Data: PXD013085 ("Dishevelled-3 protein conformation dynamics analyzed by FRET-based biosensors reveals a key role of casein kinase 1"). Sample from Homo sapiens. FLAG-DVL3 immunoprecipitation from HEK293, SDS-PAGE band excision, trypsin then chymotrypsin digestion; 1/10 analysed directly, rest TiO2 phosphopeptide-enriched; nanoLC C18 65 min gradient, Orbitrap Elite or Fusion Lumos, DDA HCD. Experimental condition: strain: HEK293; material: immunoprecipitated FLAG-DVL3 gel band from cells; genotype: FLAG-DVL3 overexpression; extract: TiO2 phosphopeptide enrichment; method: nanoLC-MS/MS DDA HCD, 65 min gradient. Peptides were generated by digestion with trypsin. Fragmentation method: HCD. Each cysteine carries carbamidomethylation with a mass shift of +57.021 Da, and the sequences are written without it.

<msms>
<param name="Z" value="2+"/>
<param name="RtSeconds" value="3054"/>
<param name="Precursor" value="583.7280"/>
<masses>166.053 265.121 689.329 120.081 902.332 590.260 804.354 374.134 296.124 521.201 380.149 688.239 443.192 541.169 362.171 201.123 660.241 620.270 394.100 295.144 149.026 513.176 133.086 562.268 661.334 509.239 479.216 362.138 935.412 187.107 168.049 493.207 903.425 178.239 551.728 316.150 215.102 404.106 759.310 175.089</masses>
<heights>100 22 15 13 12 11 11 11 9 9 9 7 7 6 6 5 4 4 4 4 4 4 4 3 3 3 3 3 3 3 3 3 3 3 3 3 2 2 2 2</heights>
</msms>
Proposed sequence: PS(+79.97)EFFVDVM(+15.99) (99%)
PTMs: phosphorylation on S2 and oxidation on M9
Theoretical neutral mass: 1165.4403 Da
Share of listed intensity explained: 83%
Peptide ends: one end was not made by the enzyme
Residues the ladder does not order: P1-E3
Peak labels:
mz,ion
120.081,imm(F)
166.053,y(1)
187.107,int. VD-CO
201.123,y(2)-CH4SO
215.102,int. VD
265.121,y(2)
295.144,int. FF
296.124,b(3)-H3PO4
316.150,y(3)-CH4SO
362.138,y(3)-H2O
362.171,int. FVD
380.149,y(3)
394.100,b(3)
443.192,b(4)-H3PO4
479.216,y(4)
509.239,int. FFVD
513.176,a(4)
541.169,b(4)
551.728,prec-CH4SO 2+
590.260,b(5)-H3PO4
660.241,a(5)
688.239,b(5)
689.329,b(6)-H3PO4
804.354,b(7)-H3PO4
902.332,b(7)
903.425,b(8)-H3PO4